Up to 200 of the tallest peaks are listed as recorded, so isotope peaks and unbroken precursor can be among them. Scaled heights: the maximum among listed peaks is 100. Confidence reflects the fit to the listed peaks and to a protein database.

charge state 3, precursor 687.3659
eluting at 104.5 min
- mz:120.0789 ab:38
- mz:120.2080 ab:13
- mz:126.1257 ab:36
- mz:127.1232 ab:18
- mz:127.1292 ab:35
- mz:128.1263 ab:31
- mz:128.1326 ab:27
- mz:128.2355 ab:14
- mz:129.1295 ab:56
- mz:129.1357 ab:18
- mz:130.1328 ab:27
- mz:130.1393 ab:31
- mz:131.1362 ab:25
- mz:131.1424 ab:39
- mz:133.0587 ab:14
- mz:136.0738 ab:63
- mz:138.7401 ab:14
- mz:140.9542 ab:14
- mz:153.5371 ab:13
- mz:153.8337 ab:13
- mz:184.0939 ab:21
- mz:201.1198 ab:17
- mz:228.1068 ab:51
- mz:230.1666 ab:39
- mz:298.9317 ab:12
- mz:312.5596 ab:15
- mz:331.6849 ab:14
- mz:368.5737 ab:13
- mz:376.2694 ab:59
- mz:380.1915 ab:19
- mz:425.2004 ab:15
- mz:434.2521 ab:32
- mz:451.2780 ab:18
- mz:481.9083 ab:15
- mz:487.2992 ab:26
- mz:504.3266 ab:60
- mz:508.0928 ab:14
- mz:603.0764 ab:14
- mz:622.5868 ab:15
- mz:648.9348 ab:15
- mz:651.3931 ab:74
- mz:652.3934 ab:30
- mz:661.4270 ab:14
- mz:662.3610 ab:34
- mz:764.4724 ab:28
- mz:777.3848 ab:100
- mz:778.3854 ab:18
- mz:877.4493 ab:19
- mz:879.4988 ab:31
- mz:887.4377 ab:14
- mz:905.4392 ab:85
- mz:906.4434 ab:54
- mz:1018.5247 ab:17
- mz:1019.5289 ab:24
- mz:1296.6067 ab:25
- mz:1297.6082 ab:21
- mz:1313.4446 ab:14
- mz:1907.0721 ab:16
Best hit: [+229.1629]-GFK[+100.0160]DQIYDIFQK[+229.1629]
Posterior probability: 90%
Not ruled out: none found
Chemical formula: C91[13C]8H148N18[15N]2O27
Calculated monoisotopic mass: 2059.1032 Da
Mass error: -13.2 ppm
Bond coverage: 10 of 11
Protein: Eukaryotic initiation factor 4A-I (Eif4a1, P60843)
Species: Mus musculus
Observed mass: 2059.076 Da
Stretches of unproven order: G1-F2
Matched peaks: b4 (777.3848); b5 (905.4392); y3 (651.3931); Imm-Y (136.0738); y2 (504.3266); y1 (376.2694); tag reporter (129.1295); b5 13C (906.4434); cleaved tag (230.1666); tag reporter (131.1424); Imm-F (120.0789); tag reporter (126.1257); tag reporter (127.1292); b3 (662.3610); b2 (434.2521); tag reporter (130.1393); y5 (879.4988); tag reporter (128.1263); y3 13C (652.3934); y4 (764.4724); tag reporter (128.1326); tag reporter (130.1328); y2-NH3 (487.2992); tag reporter (131.1362); b8 (1296.6067); b8 13C (1297.6082); a5 (877.4493); b4-H2O++ (380.1915); tag reporter (129.1357); tag reporter (127.1232); b4 13C (778.3854); b6 (1018.5247); b5-H2O (887.4377); b3++ (331.6849)

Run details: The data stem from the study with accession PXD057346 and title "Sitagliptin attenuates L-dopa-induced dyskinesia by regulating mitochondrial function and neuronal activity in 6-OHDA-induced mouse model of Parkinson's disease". Origin (species): Mus musculus. Sample details: run type: fraction series; material: striatum; mixed conditions: vehicle + L-dopa and sitagliptin + L-dopa; fraction: fraction 05. The proteins were cleaved with trypsin. These are HCD spectra acquired on Orbitrap Exploris 240.